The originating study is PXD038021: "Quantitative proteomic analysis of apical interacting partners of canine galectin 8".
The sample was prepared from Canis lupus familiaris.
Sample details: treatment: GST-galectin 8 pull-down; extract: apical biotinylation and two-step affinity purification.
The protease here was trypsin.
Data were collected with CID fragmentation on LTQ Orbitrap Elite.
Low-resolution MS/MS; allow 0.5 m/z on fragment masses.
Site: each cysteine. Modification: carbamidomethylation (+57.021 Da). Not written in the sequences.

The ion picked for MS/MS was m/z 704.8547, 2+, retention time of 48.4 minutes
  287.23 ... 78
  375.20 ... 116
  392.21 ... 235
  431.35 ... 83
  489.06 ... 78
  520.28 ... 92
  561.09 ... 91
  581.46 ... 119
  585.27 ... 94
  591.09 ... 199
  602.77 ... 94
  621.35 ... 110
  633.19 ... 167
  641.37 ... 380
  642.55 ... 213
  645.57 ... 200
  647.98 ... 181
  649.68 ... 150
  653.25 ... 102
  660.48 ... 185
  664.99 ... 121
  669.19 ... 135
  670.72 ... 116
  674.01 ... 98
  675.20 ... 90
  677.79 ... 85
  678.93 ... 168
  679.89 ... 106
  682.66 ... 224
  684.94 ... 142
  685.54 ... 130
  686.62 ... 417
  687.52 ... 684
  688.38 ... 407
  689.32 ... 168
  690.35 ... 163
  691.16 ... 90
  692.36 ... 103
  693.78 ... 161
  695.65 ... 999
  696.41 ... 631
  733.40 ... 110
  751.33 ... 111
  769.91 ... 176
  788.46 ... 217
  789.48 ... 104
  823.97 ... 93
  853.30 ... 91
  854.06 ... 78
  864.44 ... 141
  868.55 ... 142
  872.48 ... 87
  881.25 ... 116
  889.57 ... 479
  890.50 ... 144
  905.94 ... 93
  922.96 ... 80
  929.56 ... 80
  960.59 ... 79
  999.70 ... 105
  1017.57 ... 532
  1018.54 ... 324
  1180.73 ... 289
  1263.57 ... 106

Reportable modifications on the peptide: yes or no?
No, nothing to report.

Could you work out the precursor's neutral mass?
1407.695 Da, calculated as (m/z − 1.00728) × 2.

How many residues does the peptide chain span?
The peptide is 12 residues long.

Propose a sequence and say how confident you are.
NNYGATFPIFHK 99%

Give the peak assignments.
375.20 → b3-NH3
392.21 → b3
431.35 → y3
520.28 → b5
591.09 → y10++
621.35 → b6
641.37 → y5
647.98 → y11++
695.65 → precursor-H2O++
751.33 → b7-NH3
788.46 → y6
789.48 → y6 isotope
872.48 → y7-NH3
889.57 → y7
890.50 → y7 isotope
1017.57 → y9
1018.54 → y9 isotope
1180.73 → y10

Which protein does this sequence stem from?
Glutathione peroxidase (GPX8, A0A8C0MGU0), residues 128 to 139 (shared; other genes: 1).